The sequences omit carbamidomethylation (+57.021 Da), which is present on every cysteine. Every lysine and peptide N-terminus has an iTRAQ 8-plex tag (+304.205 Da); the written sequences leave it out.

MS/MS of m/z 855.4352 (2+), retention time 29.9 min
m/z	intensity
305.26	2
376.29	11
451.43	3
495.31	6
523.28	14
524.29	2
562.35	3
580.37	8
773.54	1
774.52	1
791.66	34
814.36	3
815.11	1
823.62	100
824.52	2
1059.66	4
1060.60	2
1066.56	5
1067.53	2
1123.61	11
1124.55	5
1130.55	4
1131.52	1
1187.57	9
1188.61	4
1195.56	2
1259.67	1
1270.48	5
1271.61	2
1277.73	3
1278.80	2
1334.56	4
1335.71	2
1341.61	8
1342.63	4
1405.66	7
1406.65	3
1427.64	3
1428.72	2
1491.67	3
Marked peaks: y1 +K = 451.43, y2 +E = 580.37, y7 = 1187.57, y8 +F = 1334.56, b1 +A = 376.29, b2 +F = 523.28, b7 = 1130.55, b8 +E = 1259.67, y2-H2O = 562.35, a2 = 495.31, b2 iso1 = 524.29, b7 iso1 = 1131.52, y7 iso1 = 1188.61, y8 iso1 = 1335.71
Leading candidate: AFPM(ox)TM(ox)DEK (prob. 0.99)
Modified residues: oxidation on M4 and oxidation on M6; Calculated monoisotopic mass: 1708.8626 Da; Matched intensity: 25%; Bond coverage: 4 of 8; Measured neutral mass: 1708.856 Da

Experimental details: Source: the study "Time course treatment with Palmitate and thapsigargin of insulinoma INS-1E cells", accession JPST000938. Material from Rattus rattus was analysed. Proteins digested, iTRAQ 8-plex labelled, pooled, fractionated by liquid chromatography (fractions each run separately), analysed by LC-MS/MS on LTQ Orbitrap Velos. Recorded for this sample: material: INS-1E insulinoma cells; strain: INS-1E. The digestion used trypsin. Peptides were fragmented with CID and the spectra were recorded on LTQ Orbitrap Velos. Fragment m/z values are accurate only to about 0.5.